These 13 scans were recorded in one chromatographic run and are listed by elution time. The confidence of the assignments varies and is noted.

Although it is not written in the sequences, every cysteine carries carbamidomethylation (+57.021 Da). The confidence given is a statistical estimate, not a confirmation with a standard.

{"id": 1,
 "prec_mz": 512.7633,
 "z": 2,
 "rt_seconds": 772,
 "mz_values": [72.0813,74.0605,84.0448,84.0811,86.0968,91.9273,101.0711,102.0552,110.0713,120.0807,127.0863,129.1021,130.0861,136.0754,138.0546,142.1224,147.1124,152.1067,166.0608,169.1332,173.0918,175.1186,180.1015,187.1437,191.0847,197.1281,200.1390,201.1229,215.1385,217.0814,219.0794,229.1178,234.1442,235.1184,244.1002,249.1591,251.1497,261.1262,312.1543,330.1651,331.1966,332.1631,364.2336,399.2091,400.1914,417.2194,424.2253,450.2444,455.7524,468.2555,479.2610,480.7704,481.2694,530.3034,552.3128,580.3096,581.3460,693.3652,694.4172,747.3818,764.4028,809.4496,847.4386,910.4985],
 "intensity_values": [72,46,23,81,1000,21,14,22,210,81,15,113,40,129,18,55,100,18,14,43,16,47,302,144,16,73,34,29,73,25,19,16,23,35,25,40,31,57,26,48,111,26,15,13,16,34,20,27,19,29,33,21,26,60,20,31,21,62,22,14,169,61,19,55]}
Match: no reliable match
A peptide near this m/z would explain some peaks: ITDILHPSK [z=2] - 147.1124: y(1), 215.1385: b(2), 234.1442: y(2), 330.1651: b(3), 331.1966: y(3), 468.2555: y(4), 809.4496: y(7), 910.4985: y(8)

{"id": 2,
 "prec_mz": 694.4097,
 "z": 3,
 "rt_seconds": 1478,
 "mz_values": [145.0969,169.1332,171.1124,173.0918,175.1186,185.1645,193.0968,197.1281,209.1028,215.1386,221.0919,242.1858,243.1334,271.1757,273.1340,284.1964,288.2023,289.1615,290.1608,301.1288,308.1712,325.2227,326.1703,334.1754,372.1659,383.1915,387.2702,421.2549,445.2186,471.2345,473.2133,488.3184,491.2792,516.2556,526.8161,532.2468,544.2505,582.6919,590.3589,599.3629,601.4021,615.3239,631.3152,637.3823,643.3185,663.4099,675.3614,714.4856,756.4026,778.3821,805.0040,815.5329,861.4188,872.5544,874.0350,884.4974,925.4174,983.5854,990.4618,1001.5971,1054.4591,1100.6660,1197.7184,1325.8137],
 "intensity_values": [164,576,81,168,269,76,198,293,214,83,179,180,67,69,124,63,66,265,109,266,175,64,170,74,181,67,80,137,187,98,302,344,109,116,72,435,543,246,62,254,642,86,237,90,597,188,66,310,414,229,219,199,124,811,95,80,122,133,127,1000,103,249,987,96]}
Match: no reliable match

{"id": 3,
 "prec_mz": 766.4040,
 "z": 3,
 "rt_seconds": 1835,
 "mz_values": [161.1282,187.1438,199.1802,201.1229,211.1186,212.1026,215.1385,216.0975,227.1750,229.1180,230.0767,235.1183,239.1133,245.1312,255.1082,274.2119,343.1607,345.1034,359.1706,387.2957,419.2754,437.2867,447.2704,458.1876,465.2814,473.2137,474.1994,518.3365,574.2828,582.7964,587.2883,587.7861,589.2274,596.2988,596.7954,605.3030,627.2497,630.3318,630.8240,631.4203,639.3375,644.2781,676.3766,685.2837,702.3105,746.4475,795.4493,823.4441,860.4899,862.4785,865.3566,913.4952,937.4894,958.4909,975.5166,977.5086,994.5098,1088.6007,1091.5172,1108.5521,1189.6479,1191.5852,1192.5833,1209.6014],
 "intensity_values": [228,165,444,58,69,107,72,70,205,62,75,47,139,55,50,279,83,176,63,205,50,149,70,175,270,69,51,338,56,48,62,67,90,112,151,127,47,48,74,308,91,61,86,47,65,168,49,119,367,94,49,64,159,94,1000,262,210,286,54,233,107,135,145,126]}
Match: none found

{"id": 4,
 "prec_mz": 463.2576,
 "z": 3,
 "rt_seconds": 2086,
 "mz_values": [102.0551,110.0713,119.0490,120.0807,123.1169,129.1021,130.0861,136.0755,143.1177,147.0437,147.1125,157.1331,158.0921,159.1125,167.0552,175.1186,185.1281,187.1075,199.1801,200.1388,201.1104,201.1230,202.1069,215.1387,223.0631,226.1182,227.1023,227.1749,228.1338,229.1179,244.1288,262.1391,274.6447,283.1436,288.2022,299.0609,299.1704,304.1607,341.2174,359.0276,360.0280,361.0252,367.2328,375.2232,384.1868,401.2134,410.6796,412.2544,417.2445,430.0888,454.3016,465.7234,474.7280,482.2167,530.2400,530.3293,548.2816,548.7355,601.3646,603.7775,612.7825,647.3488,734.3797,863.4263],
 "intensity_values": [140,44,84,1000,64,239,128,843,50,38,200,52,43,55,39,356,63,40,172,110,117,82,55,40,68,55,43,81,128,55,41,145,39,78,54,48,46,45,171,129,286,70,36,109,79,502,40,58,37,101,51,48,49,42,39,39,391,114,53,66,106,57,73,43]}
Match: no reliable match

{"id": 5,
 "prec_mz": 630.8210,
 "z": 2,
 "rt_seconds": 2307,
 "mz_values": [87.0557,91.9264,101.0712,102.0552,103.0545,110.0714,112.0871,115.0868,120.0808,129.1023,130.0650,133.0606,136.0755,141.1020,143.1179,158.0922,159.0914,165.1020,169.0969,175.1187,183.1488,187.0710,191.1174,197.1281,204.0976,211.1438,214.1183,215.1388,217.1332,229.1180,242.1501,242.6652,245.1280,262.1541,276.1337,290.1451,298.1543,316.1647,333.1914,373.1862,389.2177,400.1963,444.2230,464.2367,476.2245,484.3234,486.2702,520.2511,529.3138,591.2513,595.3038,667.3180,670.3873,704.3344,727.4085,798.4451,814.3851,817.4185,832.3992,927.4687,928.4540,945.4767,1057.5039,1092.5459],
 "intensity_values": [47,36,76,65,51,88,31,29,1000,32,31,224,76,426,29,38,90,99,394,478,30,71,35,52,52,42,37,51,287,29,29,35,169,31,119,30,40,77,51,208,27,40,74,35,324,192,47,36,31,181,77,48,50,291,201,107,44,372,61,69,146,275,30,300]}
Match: no confident match

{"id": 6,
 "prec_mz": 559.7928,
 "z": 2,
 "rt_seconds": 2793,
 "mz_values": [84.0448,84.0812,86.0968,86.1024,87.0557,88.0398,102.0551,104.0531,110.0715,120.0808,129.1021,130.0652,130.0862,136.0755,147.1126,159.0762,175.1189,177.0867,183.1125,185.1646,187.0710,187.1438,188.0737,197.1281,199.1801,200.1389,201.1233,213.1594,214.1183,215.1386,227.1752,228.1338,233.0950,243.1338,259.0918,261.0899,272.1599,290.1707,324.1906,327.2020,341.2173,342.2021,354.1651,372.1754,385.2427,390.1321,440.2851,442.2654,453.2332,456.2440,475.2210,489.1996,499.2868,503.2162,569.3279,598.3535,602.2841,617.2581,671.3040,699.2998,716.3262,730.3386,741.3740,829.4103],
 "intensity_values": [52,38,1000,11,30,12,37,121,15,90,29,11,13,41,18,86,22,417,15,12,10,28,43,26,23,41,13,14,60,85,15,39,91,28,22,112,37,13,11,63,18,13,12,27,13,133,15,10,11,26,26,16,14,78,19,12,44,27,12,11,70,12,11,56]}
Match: MEEIVNILTG (probable, 95%)
Precursor error: +1.9 ppm
Bonds covered: 7 of 9
Source protein: UDP-N-acetylmuramoyl-tripeptide--D-alanyl-D-alanine ligase (murF, A3DE30)
Residues the ladder does not order: M1-E2, T9-G10
Fragment ions: 86.0968: immonium L/I, 177.0867: y(2), 390.1321: b(3), 104.0531: immonium M, 261.0899: b(2), 233.0950: a(2), 159.0762: y(2)-18, 215.1386: internal LT, 503.2162: b(4), 716.3262: b(6), 327.2020: internal IVN, 214.1183: internal VN, 829.4103: b(7), 84.0448: immonium E-18, 602.2841: b(5), 200.1389: internal NI-28, 228.1338: internal NI, 102.0551: immonium E, 272.1599: y(3)-18, 87.0557: immonium N, 187.1438: internal LT-28, 243.1338: internal EI, 372.1754: internal EEI, 456.2440: internal EIVN, 475.2210: a(4), 197.1281: internal LT-18, 199.1801: internal IL-28, 259.0918: internal EE, 341.2173: internal NIL, 227.1752: internal IL, 440.2851: internal IVNI, 213.1594: internal IV, 499.2868: y(5)-18, 385.2427: y(4)-18, 290.1707: y(3), 342.2021: internal EIV, 598.3535: y(6)-18, 185.1646: internal IV-28, 354.1651: internal EEI-18, 699.2998: b(6)-17, 324.1906: internal EIV-18, 442.2654: internal NILT

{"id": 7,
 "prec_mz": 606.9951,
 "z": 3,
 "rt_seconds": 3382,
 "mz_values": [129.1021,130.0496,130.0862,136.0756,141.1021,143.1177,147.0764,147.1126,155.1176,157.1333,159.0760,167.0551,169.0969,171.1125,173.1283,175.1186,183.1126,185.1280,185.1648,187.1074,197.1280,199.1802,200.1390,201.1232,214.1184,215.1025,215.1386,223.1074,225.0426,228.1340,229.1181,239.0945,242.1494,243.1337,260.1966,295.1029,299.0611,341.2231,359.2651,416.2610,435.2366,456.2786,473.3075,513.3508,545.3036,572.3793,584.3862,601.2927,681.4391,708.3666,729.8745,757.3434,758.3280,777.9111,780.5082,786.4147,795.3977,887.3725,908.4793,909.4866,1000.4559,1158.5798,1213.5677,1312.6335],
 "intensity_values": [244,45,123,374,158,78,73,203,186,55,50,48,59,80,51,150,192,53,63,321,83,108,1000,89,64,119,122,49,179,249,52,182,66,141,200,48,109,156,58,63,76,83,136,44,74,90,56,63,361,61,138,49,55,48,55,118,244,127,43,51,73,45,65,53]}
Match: no peptide assigned

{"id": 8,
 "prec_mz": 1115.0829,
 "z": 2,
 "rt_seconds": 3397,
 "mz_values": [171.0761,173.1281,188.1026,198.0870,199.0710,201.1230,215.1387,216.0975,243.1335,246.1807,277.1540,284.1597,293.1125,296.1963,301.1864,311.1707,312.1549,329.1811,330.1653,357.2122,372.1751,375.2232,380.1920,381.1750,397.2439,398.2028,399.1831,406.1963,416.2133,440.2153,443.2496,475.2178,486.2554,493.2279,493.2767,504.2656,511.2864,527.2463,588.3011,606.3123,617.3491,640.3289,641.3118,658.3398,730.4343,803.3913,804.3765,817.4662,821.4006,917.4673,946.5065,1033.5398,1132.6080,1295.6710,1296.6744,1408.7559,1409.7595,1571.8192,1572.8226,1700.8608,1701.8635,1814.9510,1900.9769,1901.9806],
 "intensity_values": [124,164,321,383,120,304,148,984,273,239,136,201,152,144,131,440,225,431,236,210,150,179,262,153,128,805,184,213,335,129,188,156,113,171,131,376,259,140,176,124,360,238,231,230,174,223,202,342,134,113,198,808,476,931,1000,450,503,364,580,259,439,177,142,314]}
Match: unidentified

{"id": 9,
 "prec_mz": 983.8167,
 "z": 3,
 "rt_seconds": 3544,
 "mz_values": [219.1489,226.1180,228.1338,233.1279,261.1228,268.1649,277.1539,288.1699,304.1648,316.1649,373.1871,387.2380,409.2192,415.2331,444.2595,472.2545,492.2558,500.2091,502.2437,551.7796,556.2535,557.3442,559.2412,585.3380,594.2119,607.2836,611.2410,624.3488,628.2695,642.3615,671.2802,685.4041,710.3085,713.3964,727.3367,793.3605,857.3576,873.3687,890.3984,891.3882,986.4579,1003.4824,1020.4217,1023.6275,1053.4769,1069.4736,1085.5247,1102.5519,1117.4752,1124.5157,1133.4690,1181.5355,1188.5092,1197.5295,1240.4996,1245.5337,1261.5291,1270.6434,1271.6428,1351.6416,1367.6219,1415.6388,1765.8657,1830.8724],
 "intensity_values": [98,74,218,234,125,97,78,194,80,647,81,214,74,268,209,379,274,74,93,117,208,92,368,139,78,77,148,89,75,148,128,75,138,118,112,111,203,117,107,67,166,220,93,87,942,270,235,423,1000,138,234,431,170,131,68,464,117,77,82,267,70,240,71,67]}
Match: unassigned

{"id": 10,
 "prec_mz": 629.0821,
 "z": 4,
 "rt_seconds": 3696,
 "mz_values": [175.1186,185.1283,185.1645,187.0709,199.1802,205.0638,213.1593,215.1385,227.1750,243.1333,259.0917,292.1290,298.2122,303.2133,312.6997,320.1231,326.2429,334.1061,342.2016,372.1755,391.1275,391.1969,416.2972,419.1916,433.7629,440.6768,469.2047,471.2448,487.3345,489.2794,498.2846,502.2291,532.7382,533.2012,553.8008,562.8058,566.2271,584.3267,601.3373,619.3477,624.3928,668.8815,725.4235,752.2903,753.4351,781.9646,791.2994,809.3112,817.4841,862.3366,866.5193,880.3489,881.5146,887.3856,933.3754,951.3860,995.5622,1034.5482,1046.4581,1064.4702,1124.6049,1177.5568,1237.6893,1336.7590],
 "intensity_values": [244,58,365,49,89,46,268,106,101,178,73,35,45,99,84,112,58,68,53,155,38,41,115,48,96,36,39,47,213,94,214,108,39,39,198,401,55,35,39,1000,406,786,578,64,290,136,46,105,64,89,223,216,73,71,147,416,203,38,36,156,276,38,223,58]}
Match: unassigned

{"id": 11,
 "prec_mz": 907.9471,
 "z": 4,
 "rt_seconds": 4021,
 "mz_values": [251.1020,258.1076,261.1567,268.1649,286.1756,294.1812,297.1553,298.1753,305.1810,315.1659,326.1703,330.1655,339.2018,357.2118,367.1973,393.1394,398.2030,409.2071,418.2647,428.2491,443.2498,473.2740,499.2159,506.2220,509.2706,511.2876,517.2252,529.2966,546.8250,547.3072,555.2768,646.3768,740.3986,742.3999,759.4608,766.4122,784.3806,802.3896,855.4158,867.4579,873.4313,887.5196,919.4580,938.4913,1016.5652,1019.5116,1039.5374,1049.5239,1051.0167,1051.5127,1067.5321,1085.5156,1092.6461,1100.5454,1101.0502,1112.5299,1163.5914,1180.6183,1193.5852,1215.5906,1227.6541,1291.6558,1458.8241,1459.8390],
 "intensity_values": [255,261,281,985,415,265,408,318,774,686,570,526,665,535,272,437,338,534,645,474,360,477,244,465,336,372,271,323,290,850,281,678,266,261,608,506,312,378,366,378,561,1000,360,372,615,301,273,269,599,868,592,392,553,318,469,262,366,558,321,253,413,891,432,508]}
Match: unknown

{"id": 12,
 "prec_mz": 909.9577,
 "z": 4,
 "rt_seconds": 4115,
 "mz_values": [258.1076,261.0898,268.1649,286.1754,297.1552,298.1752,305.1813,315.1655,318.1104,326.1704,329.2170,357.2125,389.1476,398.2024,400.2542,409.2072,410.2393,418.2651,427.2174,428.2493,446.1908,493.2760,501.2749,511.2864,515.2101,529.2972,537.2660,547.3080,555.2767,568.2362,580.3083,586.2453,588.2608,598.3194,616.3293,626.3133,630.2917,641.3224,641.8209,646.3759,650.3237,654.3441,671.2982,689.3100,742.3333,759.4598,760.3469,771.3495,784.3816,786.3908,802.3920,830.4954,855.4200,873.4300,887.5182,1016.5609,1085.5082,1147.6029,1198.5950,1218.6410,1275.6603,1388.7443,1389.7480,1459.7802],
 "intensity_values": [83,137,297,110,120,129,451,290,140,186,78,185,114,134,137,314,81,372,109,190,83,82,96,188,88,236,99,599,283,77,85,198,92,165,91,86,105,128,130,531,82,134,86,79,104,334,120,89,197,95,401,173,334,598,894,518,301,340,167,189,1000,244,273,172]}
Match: none found

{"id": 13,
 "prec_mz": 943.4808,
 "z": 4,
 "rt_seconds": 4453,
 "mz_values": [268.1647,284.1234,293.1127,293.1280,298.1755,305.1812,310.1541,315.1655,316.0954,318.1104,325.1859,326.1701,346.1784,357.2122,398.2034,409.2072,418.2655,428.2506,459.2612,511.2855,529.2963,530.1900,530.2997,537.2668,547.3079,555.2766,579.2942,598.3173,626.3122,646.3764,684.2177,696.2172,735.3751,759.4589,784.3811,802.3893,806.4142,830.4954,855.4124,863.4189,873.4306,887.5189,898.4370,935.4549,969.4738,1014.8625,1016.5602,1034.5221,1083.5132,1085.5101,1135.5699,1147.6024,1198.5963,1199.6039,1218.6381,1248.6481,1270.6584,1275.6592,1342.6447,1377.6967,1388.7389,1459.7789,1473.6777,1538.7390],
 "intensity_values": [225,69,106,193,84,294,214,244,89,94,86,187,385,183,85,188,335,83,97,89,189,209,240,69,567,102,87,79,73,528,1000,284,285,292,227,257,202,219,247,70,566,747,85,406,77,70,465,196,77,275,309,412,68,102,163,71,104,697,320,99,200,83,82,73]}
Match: not identified

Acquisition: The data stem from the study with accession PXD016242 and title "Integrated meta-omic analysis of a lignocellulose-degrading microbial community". Sample details: organism: SEM1b microbial consortium (Ruminiclostridium thermocellum, Coprothermobacter proteolyticus, Methanothermobacter thermautotrophicus and others); material: cells from culture; medium: spruce cellulose medium; time: 18 h. The protease here was trypsin. Recorded with HCD fragmentation (instrument: Q Exactive).